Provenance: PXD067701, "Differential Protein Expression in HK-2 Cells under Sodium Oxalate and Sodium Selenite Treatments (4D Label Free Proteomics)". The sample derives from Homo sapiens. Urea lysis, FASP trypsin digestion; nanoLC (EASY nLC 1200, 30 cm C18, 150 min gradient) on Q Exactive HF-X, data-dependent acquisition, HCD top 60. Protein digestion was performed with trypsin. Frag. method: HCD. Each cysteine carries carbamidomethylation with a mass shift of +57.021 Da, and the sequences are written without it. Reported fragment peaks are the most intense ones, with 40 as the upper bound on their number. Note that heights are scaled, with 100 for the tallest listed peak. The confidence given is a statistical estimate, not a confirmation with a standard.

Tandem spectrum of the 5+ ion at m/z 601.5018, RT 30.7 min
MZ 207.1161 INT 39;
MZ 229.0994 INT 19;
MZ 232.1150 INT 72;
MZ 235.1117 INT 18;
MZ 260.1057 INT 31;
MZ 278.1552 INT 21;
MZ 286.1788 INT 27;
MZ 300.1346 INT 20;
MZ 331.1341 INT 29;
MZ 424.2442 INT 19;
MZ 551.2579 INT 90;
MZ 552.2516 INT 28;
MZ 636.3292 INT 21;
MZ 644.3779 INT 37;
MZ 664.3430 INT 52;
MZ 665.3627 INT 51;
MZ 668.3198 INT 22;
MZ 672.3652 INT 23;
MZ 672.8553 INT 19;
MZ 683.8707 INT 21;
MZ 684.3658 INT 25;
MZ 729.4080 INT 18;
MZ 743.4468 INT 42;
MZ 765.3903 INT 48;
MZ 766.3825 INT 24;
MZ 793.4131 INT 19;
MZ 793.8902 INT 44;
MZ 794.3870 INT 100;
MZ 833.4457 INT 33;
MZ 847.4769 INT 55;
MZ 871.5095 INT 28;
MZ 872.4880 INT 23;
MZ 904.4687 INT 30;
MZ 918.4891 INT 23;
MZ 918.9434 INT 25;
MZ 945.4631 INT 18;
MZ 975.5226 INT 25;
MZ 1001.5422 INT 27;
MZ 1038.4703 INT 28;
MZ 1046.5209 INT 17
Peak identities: a2 (232.12) | b2 (260.11) | y2 (278.16) | y5 (551.26) | y6 (664.34) | y19³⁺ (672.37) | y7 (765.39) | b17²⁺ (918.94) | b20²⁺ (1046.52)
Suggested sequence: CVACDASKPTHKPIAEAPSAFTLGSEMK - 90%
Formula: C128H207N35O42S3; Share of listed intensity explained: 29%; Backbone bonds with an ion: 8 of 27; From protein: E3 SUMO-protein ligase RanBP2 (RANBP2, P49792); Location: 1801-1828; Protein's organism: Homo sapiens